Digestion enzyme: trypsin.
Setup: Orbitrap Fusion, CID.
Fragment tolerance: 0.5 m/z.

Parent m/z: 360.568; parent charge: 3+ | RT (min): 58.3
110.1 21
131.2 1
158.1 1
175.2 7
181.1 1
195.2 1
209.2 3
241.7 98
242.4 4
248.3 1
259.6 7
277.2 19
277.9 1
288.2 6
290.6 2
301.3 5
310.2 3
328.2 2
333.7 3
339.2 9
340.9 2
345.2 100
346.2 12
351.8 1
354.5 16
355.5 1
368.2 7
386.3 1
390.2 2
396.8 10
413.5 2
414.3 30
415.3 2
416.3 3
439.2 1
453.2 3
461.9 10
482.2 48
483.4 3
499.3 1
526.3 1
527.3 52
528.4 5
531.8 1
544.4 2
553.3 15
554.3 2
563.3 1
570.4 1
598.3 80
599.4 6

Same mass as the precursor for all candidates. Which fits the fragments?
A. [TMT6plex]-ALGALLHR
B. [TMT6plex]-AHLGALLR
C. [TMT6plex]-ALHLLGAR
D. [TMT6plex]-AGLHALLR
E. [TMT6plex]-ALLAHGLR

E, peptide [TMT6plex]-ALLAHGLR. Counting the matched b and y ions gives 6 for A, 6 for B, 7 for C, 6 for D and 16 for E.

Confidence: 99%
Assignments:
- y3, 345.2
- y4^2+, 241.7
- b4, 598.3
- b3, 527.3
- y4, 482.2
- b2, 414.3
- Imm-H, 110.1
- y5^2+, 277.2
- y5, 553.3
- b6^2+, 396.8
- b5^2+, 368.2
- y1, 175.2
- y2, 288.2
- b4 isotope, 599.4
- b1, 301.3
- b3 isotope, 528.4
- y6^2+, 333.7
- y4 isotope, 483.4
- b7^2+, 453.2
- b2 isotope, 415.3
- y7^2+, 390.2
- y5 isotope, 554.3